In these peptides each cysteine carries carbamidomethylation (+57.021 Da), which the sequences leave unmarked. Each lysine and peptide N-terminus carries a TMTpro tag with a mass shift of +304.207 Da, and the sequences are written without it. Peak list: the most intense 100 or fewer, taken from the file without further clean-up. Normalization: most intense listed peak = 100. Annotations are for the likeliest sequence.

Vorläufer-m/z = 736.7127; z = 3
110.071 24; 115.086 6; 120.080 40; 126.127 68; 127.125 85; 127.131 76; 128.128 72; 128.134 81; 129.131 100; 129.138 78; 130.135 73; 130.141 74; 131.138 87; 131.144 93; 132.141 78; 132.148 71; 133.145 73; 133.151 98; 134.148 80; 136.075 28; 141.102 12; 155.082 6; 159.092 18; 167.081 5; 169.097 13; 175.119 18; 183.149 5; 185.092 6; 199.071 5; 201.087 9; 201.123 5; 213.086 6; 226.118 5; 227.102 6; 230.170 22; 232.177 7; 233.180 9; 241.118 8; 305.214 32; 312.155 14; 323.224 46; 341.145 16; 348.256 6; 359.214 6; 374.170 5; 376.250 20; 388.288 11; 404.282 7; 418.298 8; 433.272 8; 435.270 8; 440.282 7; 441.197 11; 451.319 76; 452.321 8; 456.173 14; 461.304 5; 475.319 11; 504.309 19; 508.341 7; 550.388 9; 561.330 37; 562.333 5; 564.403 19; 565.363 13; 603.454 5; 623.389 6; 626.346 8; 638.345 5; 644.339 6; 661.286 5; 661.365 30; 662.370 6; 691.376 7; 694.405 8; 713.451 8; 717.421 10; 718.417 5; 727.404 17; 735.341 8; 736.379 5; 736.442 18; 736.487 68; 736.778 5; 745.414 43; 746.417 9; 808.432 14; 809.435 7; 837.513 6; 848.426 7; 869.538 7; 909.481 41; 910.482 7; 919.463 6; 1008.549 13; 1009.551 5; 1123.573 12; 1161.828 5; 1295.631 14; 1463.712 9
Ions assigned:
175.119 y1
435.270 y3
661.365 y5
808.432 y6
909.481 y7
1008.549 y8
1123.573 y9
1295.631 y11
1463.712 y13
376.250 b1
433.272 b2
504.309 b3
561.330 b4
745.414 b6
644.339 y5-NH3
727.404 b6-H2O
348.256 a1
717.421 a6
226.118 AGP internal
341.145 PAGD internal
374.170 FPE internal
456.173 PAGDD internal
120.080 F immonium
305.214 cleaved tag
126.127 tag reporter
127.125 tag reporter
127.131 tag reporter
128.128 tag reporter
128.134 tag reporter
129.131 tag reporter
129.138 tag reporter
130.135 tag reporter
130.141 tag reporter
131.138 tag reporter
131.144 tag reporter
132.141 tag reporter
132.148 tag reporter
133.145 tag reporter
133.151 tag reporter
134.148 tag reporter
562.333 b4 M+1
662.370 y5 M+1
746.417 b6 M+1
809.435 y6 M+1
910.482 y7 M+1
1009.551 y8 M+1
Ranking:
  AGAGPSPAGDDVTFPEFLR (very high, 99%)
Chemical formula: C93[13C]7H151N23[15N]2O31; Precursor mass error: -0.9 ppm; Matched intensity: 73%; Protein: Carbohydrate sulfotransferase 14 (CHST14, Q8NCH0); Taxon: Homo sapiens

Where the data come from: In terms of species, the sample is from Homo sapiens. Digested with trypsin. Data were collected with HCD fragmentation on Orbitrap Exploris 480.